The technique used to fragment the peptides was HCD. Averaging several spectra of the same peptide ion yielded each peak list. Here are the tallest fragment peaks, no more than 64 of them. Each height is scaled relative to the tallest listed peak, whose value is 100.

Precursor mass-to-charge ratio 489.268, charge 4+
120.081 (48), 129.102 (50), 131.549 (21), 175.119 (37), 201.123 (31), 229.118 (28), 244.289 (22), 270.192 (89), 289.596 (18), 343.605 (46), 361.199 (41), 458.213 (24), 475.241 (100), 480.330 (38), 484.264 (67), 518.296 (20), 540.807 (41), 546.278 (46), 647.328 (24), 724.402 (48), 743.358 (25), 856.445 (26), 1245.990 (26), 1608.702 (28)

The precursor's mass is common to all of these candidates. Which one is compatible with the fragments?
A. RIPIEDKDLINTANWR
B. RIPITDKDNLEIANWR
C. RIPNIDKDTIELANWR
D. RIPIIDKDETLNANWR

A: RIPIEDKDLINTANWR. Matching b and y ions: 10 for A, 6 for B, 5 for C and 7 for D.

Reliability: 99%
Marked peaks:
| m/z | ion |
|---|---|
| 175.12 | y1 |
| 201.12 | int. DL-CO |
| 229.12 | int. DL |
| 270.19 | b2 |
| 361.20 | y2 |
| 458.21 | y3-NH3 |
| 475.24 | y3 |
| 480.33 | b4 |
| 484.26 | b8++ |
| 540.81 | b9++ |
| 546.28 | y4 |
| 647.33 | y5 |
| 724.40 | b6 |
| 743.36 | y6-H2O |
| 856.45 | y7-H2O |